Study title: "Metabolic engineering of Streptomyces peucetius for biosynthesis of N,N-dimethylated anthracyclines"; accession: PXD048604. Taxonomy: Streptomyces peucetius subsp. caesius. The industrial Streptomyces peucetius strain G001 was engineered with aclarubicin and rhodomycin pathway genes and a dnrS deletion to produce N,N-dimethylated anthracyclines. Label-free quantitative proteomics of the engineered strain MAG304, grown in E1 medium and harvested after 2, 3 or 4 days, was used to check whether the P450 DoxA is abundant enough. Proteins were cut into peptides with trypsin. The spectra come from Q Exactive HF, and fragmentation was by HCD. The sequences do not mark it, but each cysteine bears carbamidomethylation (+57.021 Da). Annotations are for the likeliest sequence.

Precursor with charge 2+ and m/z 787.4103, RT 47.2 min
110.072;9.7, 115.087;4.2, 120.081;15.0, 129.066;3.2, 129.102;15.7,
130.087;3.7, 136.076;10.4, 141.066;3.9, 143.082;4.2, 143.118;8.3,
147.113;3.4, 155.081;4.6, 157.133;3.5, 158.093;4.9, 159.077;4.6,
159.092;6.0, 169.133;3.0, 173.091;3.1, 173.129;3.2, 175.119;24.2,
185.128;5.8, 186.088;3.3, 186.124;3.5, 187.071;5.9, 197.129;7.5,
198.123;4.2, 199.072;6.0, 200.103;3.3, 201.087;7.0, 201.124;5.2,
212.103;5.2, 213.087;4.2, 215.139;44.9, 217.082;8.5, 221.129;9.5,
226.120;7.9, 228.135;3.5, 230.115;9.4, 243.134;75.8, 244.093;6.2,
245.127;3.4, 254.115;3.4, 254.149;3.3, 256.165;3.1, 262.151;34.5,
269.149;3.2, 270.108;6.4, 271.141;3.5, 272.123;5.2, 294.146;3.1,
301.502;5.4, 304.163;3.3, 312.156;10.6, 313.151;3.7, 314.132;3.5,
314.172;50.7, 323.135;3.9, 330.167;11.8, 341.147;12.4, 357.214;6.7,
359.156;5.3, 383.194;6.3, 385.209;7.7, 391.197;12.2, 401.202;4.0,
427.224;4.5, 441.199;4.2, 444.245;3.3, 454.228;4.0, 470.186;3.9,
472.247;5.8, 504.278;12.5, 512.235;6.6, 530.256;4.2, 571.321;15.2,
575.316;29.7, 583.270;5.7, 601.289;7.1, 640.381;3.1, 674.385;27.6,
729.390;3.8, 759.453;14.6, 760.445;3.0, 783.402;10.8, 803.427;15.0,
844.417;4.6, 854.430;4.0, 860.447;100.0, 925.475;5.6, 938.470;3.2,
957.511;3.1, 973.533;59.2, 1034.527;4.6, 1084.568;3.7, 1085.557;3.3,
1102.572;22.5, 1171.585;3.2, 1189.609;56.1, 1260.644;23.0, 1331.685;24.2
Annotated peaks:
m/z 175.119: y(1)
m/z 262.151: y(2)
m/z 391.197: y(3)
m/z 504.278: y(4)
m/z 575.316: y(5)
m/z 674.385: y(6)
m/z 803.427: y(7)
m/z 860.447: y(8)
m/z 973.533: y(9)
m/z 1102.572: y(10)
m/z 1189.609: y(11)
m/z 1260.644: y(12)
m/z 1331.685: y(13)
m/z 243.134: b(2)
m/z 314.172: b(3)
m/z 385.209: b(4)
m/z 601.289: b(6)
m/z 158.093: y(1)-NH3
m/z 245.127: y(2)-NH3
m/z 1084.568: y(10)-H2O
m/z 1085.557: y(10)-NH3
m/z 454.228: b(5)-H2O
m/z 583.270: b(6)-H2O
m/z 215.139: a(2)
m/z 357.214: a(4)
m/z 115.087: internal AA-CO
m/z 141.066: internal AS-H2O
m/z 143.082: internal AA
m/z 157.133: internal AL-CO
m/z 159.077: internal AS
m/z 173.091: internal EA-CO
m/z 185.128: internal AL
m/z 187.071: internal GE
m/z 199.072: internal SE-H2O
m/z 201.087: internal EA
m/z 212.103: internal AAS-H2O
m/z 217.082: internal SE
m/z 230.115: internal AAS
m/z 254.115: internal EAA-H2O
m/z 272.123: internal EAA
m/z 312.156: internal SEL-H2O
m/z 330.167: internal SEL
m/z 359.156: internal EAAS
m/z 401.202: internal ASEL
Rank 1: LEAASELGEVALESR
Probability: 99%
Modifications: none
Theoretical neutral mass: 1572.7995 Da
Matched intensity: 71%
Cleavages seen: 13 of 14
Neutral mass: 1572.806 Da
Residues whose order the peaks leave open: L1-E2